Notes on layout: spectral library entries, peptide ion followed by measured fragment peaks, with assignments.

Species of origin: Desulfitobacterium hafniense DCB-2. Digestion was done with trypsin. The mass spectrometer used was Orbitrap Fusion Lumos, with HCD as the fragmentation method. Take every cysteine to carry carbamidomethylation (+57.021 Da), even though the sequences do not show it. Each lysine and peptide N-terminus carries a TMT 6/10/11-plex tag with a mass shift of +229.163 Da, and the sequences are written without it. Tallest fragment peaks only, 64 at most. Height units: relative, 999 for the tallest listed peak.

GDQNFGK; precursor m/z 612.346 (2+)
m/z=120.081, I=23 <immonium F>
m/z=155.127, I=20
m/z=173.150, I=57
m/z=175.157, I=25
m/z=176.160, I=45
m/z=186.154, I=82
m/z=188.161, I=88
m/z=188.167, I=20
m/z=226.083, I=18
m/z=230.171, I=973 <tag ion>
m/z=244.094, I=36 <int(DQ)>
m/z=259.198, I=68 <a1>
m/z=287.193, I=131 <b1>
m/z=304.220, I=40
m/z=305.204, I=39
m/z=313.246, I=22
m/z=330.236, I=142
m/z=376.278, I=193 <y1>
m/z=402.222, I=999 <b2>
m/z=419.248, I=71
m/z=433.300, I=474 <y2>
m/z=502.286, I=130 <a3>
m/z=530.281, I=275 <b3>
m/z=547.308, I=75
m/z=573.323, I=22
m/z=580.370, I=339 <y3>
m/z=589.838, I=23
m/z=590.353, I=33
m/z=599.303, I=48
m/z=603.342, I=81 <prec-H2O++>
m/z=603.835, I=241 <prec-NH3++>
m/z=616.330, I=193 <a4>
m/z=627.299, I=21 <b4-NH3>
m/z=644.325, I=533 <b4>
m/z=651.326, I=21
m/z=660.360, I=30
m/z=677.387, I=71 <y4-NH3>
m/z=694.414, I=231 <y4>
m/z=763.399, I=307 <a5>
m/z=791.394, I=233 <b5>
m/z=804.462, I=44
m/z=805.447, I=170 <y5-NH3>
m/z=822.473, I=316 <y5>
m/z=848.416, I=153 <b6>
m/z=849.408, I=39
m/z=865.442, I=41
m/z=866.427, I=242
m/z=907.432, I=31
m/z=909.432, I=27
m/z=913.453, I=21
m/z=915.446, I=27
m/z=920.475, I=20 <y6-NH3>
m/z=937.501, I=94 <y6>
m/z=977.497, I=28
m/z=994.523, I=255
m/z=1036.534, I=28
m/z=1038.540, I=19
m/z=1047.552, I=34
m/z=1048.538, I=154
m/z=1051.546, I=152
m/z=1065.562, I=706
m/z=1066.559, I=916
m/z=1068.569, I=622
m/z=1069.567, I=846
How sure: 0.99

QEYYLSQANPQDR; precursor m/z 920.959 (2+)
m/z=115.087, I=68
m/z=116.071, I=79
m/z=136.076, I=165 <immonium Y>
m/z=158.093, I=105 <y1-NH3>
m/z=175.120, I=662 <y1>
m/z=176.160, I=77
m/z=178.250, I=367
m/z=178.256, I=223
m/z=188.160, I=93
m/z=226.119, I=132
m/z=230.171, I=999 <tag ion>
m/z=247.198, I=90
m/z=273.120, I=63 <y2-NH3>
m/z=290.147, I=66 <y2>
m/z=301.245, I=272
m/z=329.240, I=173
m/z=330.235, I=211 <a1>
m/z=341.147, I=101 <int(PQD)>
m/z=343.174, I=62
m/z=358.230, I=331 <b1>
m/z=360.200, I=181
m/z=415.289, I=71
m/z=433.174, I=70
m/z=443.284, I=382
m/z=455.227, I=67
m/z=459.278, I=124 <a2>
m/z=481.207, I=80
m/z=487.274, I=407 <b2>
m/z=489.243, I=80
m/z=498.233, I=202 <y4-NH3>
m/z=515.260, I=215 <y4>
m/z=578.353, I=179
m/z=606.348, I=105
m/z=612.275, I=77 <y5-NH3>
m/z=622.344, I=69 <a3>
m/z=650.338, I=260 <b3>
m/z=689.324, I=480
m/z=692.396, I=94
m/z=700.339, I=70 <y6>
m/z=720.391, I=262
m/z=785.407, I=102 <a4>
m/z=813.401, I=350 <b4>
m/z=912.943, I=85
m/z=915.431, I=111 <y8>
m/z=926.487, I=85 <b5>
m/z=927.487, I=156
m/z=1013.519, I=94 <b6>
m/z=1028.516, I=77 <y9>
m/z=1029.518, I=112
m/z=1121.489, I=162
m/z=1122.492, I=203
m/z=1124.565, I=68
m/z=1142.579, I=64
m/z=1153.560, I=69
m/z=1191.576, I=104 <y10>
m/z=1192.581, I=115 <y10 13C>
m/z=1213.615, I=75
m/z=1355.645, I=211
m/z=1484.687, I=151
m/z=1513.648, I=68
m/z=1683.768, I=205
m/z=1684.774, I=304
m/z=1686.768, I=77
m/z=1687.779, I=132
How sure: 0.99